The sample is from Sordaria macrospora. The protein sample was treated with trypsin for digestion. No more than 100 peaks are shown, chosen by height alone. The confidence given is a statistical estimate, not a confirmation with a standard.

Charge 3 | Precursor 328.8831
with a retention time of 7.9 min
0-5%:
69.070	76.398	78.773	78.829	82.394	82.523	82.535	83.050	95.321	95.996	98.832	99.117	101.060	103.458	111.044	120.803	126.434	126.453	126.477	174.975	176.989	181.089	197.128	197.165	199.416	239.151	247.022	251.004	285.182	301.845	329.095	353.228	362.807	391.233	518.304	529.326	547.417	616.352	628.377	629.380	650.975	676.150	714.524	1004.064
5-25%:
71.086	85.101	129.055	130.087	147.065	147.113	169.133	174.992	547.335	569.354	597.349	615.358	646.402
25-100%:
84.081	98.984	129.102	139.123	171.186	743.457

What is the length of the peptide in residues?
8 residues in total.

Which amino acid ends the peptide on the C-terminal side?
Lysine (K).

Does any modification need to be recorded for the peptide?
No, nothing to report.

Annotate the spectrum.
- 147.113: y1 +K
- 391.233: y3 +PF
- 547.335: y4 +R
- 646.402: y5 +V
- 743.457: y6 +P
- 129.102: y1-H2O
- 130.087: y1-NH3
- 529.326: y4-H2O
- 84.081: Imm-K-NH3

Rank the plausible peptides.
* IKPVRPFK, high